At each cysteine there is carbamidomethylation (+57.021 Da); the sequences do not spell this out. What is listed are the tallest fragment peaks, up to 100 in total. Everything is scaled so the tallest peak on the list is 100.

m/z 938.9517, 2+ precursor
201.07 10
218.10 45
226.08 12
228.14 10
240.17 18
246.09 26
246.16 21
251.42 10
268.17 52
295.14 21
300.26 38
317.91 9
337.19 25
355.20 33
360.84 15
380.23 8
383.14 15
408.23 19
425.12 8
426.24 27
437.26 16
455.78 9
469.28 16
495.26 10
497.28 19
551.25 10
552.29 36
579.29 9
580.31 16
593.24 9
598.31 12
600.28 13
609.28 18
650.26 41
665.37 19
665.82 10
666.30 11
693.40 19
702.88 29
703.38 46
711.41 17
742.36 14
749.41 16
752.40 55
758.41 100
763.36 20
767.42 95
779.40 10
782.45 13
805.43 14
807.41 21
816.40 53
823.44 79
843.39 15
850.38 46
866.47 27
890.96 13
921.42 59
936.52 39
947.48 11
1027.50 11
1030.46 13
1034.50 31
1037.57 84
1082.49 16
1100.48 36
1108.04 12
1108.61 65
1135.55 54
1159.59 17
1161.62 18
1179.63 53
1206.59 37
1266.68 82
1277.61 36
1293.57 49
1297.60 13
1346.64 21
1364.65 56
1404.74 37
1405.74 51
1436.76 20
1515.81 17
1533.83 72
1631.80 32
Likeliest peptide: NMPGLSAATLASLGGTS[+79.9663]SR[+6.0201]
Chance of being right: 60%
Runners-up: NMPGLSAATLASLGGTSS[+79.9663]R[+6.0201] - 20%; NMPGLSAATLASLGGT[+79.9663]SSR[+6.0201] - 15%
Protein: Leucine-rich repeat flightless-interacting protein 1 (LRRFIP1, Q32MZ4)
Observed mass: 1875.889 Da
Peaks accounted for for the leading candidate: 767.42 [y17-H3PO4^2]; 1037.57 [y11-H3PO4]; 1266.68 [y14-H3PO4]; 823.44 [y9-H3PO4]; 1533.83 [y17-H3PO4]; 1108.61 [y12-H3PO4]; 921.42 [y9]; 1364.65 [y14]; 752.40 [y8-H3PO4]; 1135.55 [y11]; 1179.63 [y13-H3PO4]; 816.40 [y17^2]; 268.17 [y2]; 850.38 [y8]; 218.10 [a2]; 650.26 [y6]; 936.52 [y10-H3PO4]; 1206.59 [y12]; 552.29 [y6-H3PO4]; 1277.61 [y13]; 355.20 [int. PGLS]; 1631.80 [y17]; 1034.50 [y10]; 426.24 [int. PGLSA]; 246.09 [b2]; 337.19 [y3-H3PO4]; 807.41 [y17-H2O^2]; 1346.64 [y14-H2O]; 1436.76 [y16-H3PO4]; 763.36 [y7]; 665.37 [y7-H3PO4]; 383.14 [b4-NH3]; 843.39 [b9]; 742.36 [b8]; 600.28 [b6]; 495.26 [y5-H3PO4]; 228.14 [int. LGG]; 593.24 [y5]

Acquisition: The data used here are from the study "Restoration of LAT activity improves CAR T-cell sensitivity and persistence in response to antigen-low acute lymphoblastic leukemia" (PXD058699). The specimen is from Homo sapiens. Sample conditions: strain: Jurkat (CD22BBz CAR clone) co-incubated with NALM6; material: cells; time: 15 min co-incubation; extract: phosphopeptides (TiO2 and Fe-NTA enrichment); fraction: high pH fraction 5. Protease for the digest: trypsin. The peptide ions were fragmented by HCD; the mass spectrometer was Q Exactive HF-X.